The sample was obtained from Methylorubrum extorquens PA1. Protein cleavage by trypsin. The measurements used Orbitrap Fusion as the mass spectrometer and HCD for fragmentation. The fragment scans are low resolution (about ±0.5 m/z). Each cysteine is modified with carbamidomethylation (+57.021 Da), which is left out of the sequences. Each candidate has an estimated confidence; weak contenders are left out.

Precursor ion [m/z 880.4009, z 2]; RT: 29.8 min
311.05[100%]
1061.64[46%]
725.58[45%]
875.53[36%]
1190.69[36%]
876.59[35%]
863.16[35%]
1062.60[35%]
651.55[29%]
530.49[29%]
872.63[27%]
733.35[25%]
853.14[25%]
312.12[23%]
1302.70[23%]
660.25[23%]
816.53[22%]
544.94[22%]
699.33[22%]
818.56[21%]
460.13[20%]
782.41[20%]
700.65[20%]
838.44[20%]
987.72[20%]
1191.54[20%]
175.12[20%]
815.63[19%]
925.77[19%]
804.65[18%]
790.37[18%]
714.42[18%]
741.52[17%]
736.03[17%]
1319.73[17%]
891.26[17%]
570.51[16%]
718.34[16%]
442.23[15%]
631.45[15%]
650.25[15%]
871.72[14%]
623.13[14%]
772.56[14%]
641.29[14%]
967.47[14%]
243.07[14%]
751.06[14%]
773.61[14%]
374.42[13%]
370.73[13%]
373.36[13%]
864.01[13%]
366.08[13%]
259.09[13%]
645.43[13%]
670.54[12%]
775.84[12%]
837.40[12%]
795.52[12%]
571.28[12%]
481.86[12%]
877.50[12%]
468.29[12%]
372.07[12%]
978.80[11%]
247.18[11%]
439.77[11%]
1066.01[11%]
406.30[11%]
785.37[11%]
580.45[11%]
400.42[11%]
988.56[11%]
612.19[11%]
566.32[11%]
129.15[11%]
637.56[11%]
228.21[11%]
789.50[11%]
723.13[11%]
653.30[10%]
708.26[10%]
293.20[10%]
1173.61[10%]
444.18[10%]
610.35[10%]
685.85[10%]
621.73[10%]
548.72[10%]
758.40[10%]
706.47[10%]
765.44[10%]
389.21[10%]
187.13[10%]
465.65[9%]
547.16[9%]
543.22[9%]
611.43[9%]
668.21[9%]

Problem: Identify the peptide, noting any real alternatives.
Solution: [Gln->pyro-Glu]-QAQMQEGEAAETEKAR (99%)

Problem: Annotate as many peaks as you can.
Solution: y1 = 175.12; y2-H2O = 228.21; b3-H2O = 293.20; b3 = 311.05; y3 = 374.42; b4 = 442.23; b6 = 699.33; y13^2 = 725.58; y6 = 733.35; y7 = 804.65; p-H2O^2 = 871.72; y8 = 875.53; y10 = 1061.64; y10+i = 1062.60; y11 = 1190.69; y11+i = 1191.54

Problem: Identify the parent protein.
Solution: DUF502 domain-containing protein (TK0001_1291, A0A2N9AKT1), residues 258 to 273; number of other genes with the same peptide: 1.

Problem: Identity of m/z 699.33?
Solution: Identity of m/z 699.33: b6 - the first 6 residues (QAQMQE), charge 1+.

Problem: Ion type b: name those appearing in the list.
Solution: b3, b4 and b6.

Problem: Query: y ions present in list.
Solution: y1, y3, y6, y7, y8, y10, y11 and y13.